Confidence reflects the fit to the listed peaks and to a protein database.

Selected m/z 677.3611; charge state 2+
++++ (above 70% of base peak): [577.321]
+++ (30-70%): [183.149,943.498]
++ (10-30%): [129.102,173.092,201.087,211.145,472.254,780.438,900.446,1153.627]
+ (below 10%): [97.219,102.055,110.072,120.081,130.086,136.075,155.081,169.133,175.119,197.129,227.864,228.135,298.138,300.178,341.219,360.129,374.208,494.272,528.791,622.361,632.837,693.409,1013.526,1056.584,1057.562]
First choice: AEPIYSAKATFR 99%
Mods: none
Chemical formula: C62H96N16O18
Organism: Myxococcus xanthus
Fragment ions: immonium E at 102.06 | immonium F at 120.08 | immonium Y at 136.08 | a2 at 173.09 | y1 at 175.12 | int(PI-CO) at 183.15 | b2 at 201.09 | int(PI) at 211.15 | b3 at 298.14 | int(PIY) at 374.21 | y8^2 at 472.25 | y4 at 494.27 | y9^2 at 528.79 | y10^2 at 577.32 | y5 at 622.36 | y11-H2O^2 at 632.84 | y6 at 693.41 | y7 at 780.44 | y8 at 943.50 | y9 at 1056.58 | y10 at 1153.63

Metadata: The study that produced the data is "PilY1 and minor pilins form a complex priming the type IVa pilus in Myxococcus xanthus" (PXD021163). The sample was prepared from Myxococcus xanthus DK 1622. Sample details: strain: DK1622 derivative. The sample was digested using trypsin. Measurements were performed with Q Exactive as the instrument.